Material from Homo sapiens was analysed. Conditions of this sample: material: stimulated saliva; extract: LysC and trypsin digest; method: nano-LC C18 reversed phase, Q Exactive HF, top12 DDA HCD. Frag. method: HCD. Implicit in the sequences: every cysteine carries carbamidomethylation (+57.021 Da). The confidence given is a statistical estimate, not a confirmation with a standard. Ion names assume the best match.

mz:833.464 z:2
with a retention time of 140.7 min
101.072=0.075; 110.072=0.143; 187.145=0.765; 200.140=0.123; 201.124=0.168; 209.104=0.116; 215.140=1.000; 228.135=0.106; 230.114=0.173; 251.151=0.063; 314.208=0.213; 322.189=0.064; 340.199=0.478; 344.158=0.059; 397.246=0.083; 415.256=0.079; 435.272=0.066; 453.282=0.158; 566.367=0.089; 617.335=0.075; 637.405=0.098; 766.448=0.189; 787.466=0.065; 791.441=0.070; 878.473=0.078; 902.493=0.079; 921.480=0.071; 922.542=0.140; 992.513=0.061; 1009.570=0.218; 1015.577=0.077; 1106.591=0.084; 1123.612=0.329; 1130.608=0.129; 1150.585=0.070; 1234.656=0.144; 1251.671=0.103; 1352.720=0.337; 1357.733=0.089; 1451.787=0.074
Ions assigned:
340.20 y3
453.28 y4
566.37 y5
637.41 y6
766.45 y7
922.54 y9
1009.57 y10
1123.61 y11
1251.67 y12
1352.72 y13
1451.79 y14
215.14 b2
314.21 b3
415.26 b4
322.19 y3-H2O
435.27 y4-H2O
1106.59 y11-NH3
1234.66 y12-NH3
617.34 y12-H2O^2+
397.25 b4-H2O
187.15 a2
201.12 internal VT
209.10 internal HA
230.11 internal TQ
251.15 internal IH
344.16 internal TQN
101.07 imm. Q
110.07 imm. H
Top hit: TLVTQNSGVEALIHAI
Match probability: 99%
Next best: none close
Matched intensity: 85% | Backbone bonds with an ion: 11 of 15 | Source protein: Junction plakoglobin (JUP, P14923) | Species: Homo sapiens | Precursor neutral mass: 1664.913 Da